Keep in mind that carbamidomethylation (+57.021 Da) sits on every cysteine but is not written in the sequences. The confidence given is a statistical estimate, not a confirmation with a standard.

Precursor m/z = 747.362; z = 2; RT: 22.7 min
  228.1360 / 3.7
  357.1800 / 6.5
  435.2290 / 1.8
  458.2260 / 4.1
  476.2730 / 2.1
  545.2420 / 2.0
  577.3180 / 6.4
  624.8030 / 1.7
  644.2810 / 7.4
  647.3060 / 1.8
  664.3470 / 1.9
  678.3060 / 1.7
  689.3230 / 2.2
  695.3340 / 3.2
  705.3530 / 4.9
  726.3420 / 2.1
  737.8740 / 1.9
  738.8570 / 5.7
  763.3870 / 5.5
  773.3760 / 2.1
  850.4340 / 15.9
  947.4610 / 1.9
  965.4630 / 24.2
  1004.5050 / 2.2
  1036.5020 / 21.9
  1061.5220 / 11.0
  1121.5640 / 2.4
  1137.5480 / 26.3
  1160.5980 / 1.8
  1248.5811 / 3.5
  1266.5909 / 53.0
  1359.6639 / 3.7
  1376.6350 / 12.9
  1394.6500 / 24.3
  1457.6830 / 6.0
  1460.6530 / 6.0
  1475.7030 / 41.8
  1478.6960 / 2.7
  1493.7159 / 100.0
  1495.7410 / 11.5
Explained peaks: 228.14 b2 | 357.18 b3 | 458.23 b4 | 476.27 y4 | 577.32 y5 | 689.32 y12-NH3²⁺ | 738.86 precursor-NH3²⁺ | 850.43 y7 | 947.46 y8-H2O | 965.46 y8 | 1036.50 y9 | 1137.55 y10 | 1248.58 y11-H2O | 1266.59 y11 | 1376.64 y12-H2O | 1394.65 y12 | 1493.72 precursor
Interpretation: VQETADSWTDTIK
Chance of being right: 0.99
Lower-ranked matches: none close
Mods: none; Molecular formula: C64H100N16O25; Theoretical neutral mass: 1492.7046 Da; Bonds covered: 8 of 12; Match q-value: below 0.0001; Source protein: Elicitin protein SOL2C-D-E (AM587_10014424, W2GDH4); Protein's organism: Phytophthora nicotianae; Residues the ladder does not order: S7-W8, D10-K13

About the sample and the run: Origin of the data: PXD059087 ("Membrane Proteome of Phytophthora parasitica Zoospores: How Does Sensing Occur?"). Organism(s): Phytophthora nicotianae. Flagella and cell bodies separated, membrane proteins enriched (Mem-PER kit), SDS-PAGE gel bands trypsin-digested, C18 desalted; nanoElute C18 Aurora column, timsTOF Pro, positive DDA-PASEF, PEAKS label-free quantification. The sample: material: zoospore flagella membrane fraction; time: zoospore stage; medium: V8 liquid medium, then 2% water agar for 7 days, zoospores released in water; extract: membrane-enriched (Mem-PER), SDS-PAGE gel band in-gel tryptic digest. The protease here was trypsin. MS used: timsTOF Pro.